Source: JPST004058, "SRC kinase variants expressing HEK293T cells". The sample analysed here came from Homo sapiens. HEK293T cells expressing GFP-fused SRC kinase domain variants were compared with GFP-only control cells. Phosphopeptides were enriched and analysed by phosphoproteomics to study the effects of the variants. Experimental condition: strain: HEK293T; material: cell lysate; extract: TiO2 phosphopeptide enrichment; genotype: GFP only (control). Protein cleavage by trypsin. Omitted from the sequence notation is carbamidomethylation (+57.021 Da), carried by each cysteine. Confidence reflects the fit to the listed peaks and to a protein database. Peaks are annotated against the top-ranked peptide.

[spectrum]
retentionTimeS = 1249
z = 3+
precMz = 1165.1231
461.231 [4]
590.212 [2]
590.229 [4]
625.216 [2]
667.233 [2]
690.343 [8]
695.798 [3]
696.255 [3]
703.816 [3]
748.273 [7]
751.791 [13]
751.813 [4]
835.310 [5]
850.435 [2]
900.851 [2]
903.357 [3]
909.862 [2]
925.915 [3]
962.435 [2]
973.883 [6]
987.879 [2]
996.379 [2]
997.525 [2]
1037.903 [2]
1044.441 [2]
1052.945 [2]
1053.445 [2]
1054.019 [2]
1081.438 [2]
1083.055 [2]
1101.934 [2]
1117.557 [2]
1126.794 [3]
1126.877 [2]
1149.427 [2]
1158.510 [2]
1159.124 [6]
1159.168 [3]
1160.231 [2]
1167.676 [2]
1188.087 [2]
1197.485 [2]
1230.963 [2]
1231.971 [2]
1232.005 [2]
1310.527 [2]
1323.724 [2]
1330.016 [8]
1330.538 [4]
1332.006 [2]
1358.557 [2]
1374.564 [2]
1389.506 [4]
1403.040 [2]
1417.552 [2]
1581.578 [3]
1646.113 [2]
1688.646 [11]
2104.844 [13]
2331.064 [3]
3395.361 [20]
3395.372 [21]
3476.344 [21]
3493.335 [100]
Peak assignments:
y4 461.231
y7 +GTA 690.343
y13 1389.506
y14++ +I 751.791
y16 +GE 1688.646
y20++ 1101.934
y22++ +EE 1230.963
y24++ +PT 1330.016
b7 590.212
b9 +AS 748.273
b10 +S 835.310
b21 2104.844
y20-H3PO4++ 1052.945
prec-H2O+++ 1159.124
prec 3493.335
y20-H3PO4++ isotope 1053.445
Best hit: EGGGDSSASSPTEEEQEQGEIGACS(+79.97)DEGTAQEGK
Conf.: probable, 90%
PTMs: phosphorylation on S25
Precursor error: +5.9 ppm
Share of listed intensity explained: 53%
Source protein: MARCKS-related protein (MARCKSL1, P49006)
Organism: Homo sapiens
Precursor neutral mass: 3492.347 Da
Stretches of unproven order: E1-S7, A8-S9, P11-T12, E15-Q18, G19-E20, G22-E27, G28-A30, Q31-K34